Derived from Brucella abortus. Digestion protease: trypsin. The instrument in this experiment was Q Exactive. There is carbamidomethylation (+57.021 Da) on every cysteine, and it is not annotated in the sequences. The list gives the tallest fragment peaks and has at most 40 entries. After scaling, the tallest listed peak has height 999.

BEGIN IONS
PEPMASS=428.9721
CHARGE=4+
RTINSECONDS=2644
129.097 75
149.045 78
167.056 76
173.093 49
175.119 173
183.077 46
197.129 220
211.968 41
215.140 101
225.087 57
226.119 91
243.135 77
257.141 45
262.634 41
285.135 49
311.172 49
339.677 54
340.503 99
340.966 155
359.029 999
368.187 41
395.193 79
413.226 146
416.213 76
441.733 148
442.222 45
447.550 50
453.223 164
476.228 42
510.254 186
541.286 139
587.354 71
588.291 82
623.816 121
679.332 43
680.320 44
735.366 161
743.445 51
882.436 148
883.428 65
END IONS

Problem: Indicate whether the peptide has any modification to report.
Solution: Yes. Mods: cyclisation to pyroglutamate on the N-terminus.

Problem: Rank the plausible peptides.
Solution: [Gln->pyro-Glu]-QLLEAGVHFGHQTHR
Posterior probability: 99%
Other contenders: nothing close

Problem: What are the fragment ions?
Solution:
y1: 175.119
a2: 197.129
y4-17^2+: 262.634
y5^2+: 339.677
y8^3+: 340.503
y6^2+: 368.187
y3: 413.226
y11^3+: 416.213
y8^2+: 510.254
y4: 541.286
y10^2+: 588.291
y11^2+: 623.816
y12-18^2+: 679.332
y6: 735.366
y7: 882.436